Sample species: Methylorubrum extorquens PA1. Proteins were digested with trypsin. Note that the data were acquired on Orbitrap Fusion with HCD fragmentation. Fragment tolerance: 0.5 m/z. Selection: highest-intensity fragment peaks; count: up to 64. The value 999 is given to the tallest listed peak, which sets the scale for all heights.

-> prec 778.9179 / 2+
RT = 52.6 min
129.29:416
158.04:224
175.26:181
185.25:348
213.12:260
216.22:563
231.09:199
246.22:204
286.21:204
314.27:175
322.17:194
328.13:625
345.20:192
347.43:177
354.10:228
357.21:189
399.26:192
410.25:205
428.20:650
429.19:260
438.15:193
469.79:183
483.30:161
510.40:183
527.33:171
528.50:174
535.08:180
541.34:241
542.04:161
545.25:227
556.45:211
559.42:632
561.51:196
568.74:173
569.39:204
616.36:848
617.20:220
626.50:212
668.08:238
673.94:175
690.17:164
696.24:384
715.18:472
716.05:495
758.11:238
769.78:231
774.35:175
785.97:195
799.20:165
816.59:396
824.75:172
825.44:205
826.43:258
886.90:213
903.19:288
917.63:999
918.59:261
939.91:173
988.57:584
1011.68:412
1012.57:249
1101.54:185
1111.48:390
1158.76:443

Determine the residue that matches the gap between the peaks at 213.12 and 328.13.
Delta = 115.01; match: aspartate (D) (residue mass 115.03).

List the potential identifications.
LVDAGLATTVGPSEAR
Posterior probability: 99%
Other possibilities: none close

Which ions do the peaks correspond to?
- 175.26: y1
- 185.25: a2
- 213.12: b2
- 246.22: y2
- 328.13: b3
- 357.21: y3-H2O
- 399.26: b4
- 438.15: b5-H2O
- 541.34: a6 or y5-H2O
- 559.42: y5
- 569.39: b6
- 616.36: y6
- 617.20: y6 M+1
- 715.18: y7
- 769.78: precursor-H2O++
- 816.59: y8
- 917.63: y9
- 918.59: y9 M+1
- 988.57: y10
- 1101.54: y11
- 1158.76: y12

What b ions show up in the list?
b2, b3, b4 and b6.

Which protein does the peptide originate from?
Heat-inducible transcription repressor HrcA (hrcA, A0A2N9AZ79), residues 237 to 252.

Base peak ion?
It is y9 at m/z 917.63: the last 9 residues (TTVGPSEAR), charge 1+.